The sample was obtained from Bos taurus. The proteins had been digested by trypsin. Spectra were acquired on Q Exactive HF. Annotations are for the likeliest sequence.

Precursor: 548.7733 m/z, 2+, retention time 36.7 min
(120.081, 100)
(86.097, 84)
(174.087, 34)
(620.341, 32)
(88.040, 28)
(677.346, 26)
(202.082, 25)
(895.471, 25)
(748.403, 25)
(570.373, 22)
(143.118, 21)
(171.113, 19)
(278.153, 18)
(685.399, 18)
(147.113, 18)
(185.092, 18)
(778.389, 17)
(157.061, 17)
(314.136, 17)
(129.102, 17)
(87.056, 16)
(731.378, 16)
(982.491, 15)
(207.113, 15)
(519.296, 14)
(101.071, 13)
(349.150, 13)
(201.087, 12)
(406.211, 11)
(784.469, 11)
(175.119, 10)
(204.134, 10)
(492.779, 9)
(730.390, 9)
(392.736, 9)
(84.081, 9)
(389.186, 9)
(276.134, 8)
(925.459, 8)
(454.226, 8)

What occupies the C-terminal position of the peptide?
That is lysine (K).

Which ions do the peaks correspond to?
y(1) at 147.113, y(2) at 278.153, y(3) at 406.211, y(4) at 519.296, y(5) at 620.341, y(6) at 748.403, y(7) at 895.471, b(2) at 202.082, b(3) at 349.150, y(1)-H2O at 129.102, y(3)-NH3 at 389.186, y(6)-H2O at 730.390, y(6)-NH3 at 731.378, a(1) at 87.056, a(2) at 174.087, internal FQ at 276.134, K-NH3 immonium at 84.081, L/I immonium at 86.097, Q immonium at 101.071, F immonium at 120.081

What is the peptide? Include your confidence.
NSFQTLQMK
Chance of being right: 90%

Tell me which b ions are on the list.
b2 and b3.

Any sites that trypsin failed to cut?
There are none.

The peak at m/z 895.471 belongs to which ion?
The ion y(7) gives the peak at m/z 895.471; it corresponds to the last 7 residues (FQTLQMK), charge 1+.